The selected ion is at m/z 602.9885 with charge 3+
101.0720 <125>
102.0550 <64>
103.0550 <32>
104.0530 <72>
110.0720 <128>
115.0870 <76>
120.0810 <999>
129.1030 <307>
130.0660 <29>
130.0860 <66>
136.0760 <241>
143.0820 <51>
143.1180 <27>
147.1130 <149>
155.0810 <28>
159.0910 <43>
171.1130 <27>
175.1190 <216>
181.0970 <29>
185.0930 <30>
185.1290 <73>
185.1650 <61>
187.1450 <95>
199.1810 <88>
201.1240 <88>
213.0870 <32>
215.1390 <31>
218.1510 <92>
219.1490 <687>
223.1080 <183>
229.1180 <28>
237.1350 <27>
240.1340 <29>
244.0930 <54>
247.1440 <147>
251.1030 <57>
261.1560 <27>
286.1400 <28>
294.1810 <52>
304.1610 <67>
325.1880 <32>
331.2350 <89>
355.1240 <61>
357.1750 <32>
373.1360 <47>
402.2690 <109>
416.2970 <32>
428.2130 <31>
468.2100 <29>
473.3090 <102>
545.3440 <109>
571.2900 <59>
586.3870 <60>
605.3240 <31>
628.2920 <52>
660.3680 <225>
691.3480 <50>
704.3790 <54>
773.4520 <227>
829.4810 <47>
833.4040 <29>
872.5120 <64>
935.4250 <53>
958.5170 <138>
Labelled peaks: 102.0550 imm(E), 104.0530 imm(M), 175.1190 y1, 240.1340 b2-H2O, 416.2970 y3, 545.3440 y4, 660.3680 y5, 773.4520 y6, 872.5120 y7, 935.4250 b8
First choice: KEMC(cam)VSSLVIDEIKR
Estimated confidence: 90%
Close rivals: none
Modified residues: carbamidomethylation on C4
Elemental formula: C76H135N21O25S2
Theoretical neutral mass: 1805.9379 Da
Precursor error: +3.2 ppm
Matched intensity: 17%
Bond coverage: 6 of 14

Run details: Material from Neurospora crassa was analysed. Mycelia lysed, reduced, alkylated, trypsin digested, C18 desalted; 200 µg peptides enriched for phosphopeptides by Fe3+-NTA IMAC; label-free LC-MS/MS on Q Exactive (HF) for global and phospho-proteome. The digesting enzyme was trypsin.